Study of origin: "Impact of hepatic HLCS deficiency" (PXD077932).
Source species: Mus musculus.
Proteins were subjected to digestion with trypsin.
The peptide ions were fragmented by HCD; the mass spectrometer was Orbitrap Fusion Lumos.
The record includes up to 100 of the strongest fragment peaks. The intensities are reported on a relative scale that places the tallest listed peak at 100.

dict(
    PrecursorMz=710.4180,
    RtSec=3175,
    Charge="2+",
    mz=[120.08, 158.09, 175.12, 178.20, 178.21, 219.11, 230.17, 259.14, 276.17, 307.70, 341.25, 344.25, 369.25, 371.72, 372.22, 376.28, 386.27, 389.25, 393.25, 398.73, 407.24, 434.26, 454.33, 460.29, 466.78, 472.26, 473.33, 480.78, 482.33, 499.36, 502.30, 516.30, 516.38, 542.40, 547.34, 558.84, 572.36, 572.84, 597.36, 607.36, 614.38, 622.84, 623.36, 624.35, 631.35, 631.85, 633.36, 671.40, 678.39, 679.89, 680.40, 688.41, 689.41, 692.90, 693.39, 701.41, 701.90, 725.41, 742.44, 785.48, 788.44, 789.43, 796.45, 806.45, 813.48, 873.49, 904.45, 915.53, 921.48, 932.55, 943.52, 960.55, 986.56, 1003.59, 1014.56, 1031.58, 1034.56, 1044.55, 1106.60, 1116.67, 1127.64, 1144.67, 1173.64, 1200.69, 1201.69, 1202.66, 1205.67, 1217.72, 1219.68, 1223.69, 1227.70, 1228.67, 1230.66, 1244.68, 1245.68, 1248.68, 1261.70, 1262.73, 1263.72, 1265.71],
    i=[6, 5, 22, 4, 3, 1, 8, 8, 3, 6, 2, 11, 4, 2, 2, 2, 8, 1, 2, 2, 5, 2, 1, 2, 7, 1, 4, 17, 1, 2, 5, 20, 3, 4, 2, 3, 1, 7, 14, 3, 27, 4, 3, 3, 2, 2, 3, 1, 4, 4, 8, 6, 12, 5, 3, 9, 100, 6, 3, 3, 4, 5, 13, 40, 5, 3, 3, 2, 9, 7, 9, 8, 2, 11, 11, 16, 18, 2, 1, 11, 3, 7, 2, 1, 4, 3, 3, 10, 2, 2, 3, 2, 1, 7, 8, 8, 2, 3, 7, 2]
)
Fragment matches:
y1 +R	175.12
y2 +T	276.17
y3 +L	389.25
y4 +A	460.29
y5 +F	607.36
y6 +A	678.39
y7 +Q	806.45
y8 +D	921.48
y9 +I	1034.56
b1 +(tmt)-R	386.27
b2 +I	499.36
b3 +D	614.38
b4 +Q	742.44
b5 +A	813.48
b5++	407.24
b6 +F	960.55
b6++	480.78
b7 +A	1031.58
b7++	516.30
b8 +L	1144.67
b8++	572.84
b9++ +T	623.36
y1-NH3	158.09
y2-NH3	259.14
y3-NH3	372.22
y7-H2O	788.44
y7-NH3	789.43
y8-NH3	904.45
b2-NH3	482.33
b3-NH3	597.36
b4-NH3	725.41
b5-NH3	796.45
b5-NH3++	398.73
b6-NH3	943.52
b6-NH3++	472.26
b7-NH3	1014.56
b8-NH3	1127.64
b9-H2O	1227.70
a5	785.48
a6	932.55
a7	1003.59
a8	1116.67
precursor-H2O++	701.41
precursor-NH3++	701.90
internal AF	219.11
immonium F	120.08
intact tag	230.17
Best candidate: (tmt)-RIDQAFALTR (near certain, 99%)
Modified residues: a TMT 6/10/11-plex tag on the N-terminus; Explained intensity: 71%; Protein's organism: Mus musculus